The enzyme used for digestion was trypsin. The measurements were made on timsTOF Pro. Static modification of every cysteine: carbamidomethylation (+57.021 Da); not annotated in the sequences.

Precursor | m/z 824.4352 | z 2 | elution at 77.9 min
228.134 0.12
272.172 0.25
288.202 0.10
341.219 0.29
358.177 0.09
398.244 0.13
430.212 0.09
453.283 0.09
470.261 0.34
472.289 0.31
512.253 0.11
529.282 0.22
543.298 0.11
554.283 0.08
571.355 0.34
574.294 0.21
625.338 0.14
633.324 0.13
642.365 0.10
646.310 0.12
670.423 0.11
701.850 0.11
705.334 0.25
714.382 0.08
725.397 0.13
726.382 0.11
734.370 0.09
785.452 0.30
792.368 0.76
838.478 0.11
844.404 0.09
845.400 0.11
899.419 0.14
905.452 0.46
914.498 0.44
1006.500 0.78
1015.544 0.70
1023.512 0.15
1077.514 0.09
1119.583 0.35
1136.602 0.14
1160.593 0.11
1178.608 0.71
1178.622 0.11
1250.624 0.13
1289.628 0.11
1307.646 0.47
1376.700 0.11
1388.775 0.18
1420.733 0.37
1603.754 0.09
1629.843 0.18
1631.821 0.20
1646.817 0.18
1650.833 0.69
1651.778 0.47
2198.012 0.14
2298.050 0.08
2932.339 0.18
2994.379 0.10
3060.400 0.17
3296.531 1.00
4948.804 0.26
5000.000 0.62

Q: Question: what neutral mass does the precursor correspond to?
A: Using (m/z − 1.00728) × 2, the mass is 1646.856 Da.

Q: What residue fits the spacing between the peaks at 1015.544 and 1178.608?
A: Between the peaks lies a gap of 163.064, matching tyrosine (Y), for which the residue mass is 163.063.

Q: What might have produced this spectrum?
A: NILEYTEDVVSIPR (confidence 99%)

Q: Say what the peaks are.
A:
y10: 1178.608
y9: 1015.544
y11: 1307.646
y8: 914.498
y12: 1420.733
b4: 470.261
y5: 571.355
y4: 472.289
y7: 785.452
b3: 341.219
y2: 272.172
b5: 633.324
b2: 228.134
b7-H2O: 845.400
b12: 1376.700
y11-H2O: 1289.628
y6: 670.423
y10-H2O: 1160.593
b9: 1077.514
b6: 734.370

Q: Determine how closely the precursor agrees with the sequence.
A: Theoretical m/z = 824.4331, thus error = +2.6 ppm.

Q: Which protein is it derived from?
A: Agenet-like domain-containing protein (JYZ213_LOCUS15514, A0A814GAY6, Adineta steineri), residues 282 to 295 (shared; other genes: 4).

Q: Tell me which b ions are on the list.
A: b2, b3, b4, b5, b6, b9 and b12.

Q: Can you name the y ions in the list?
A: y2, y4, y5, y6, y7, y8, y9, y10, y11 and y12.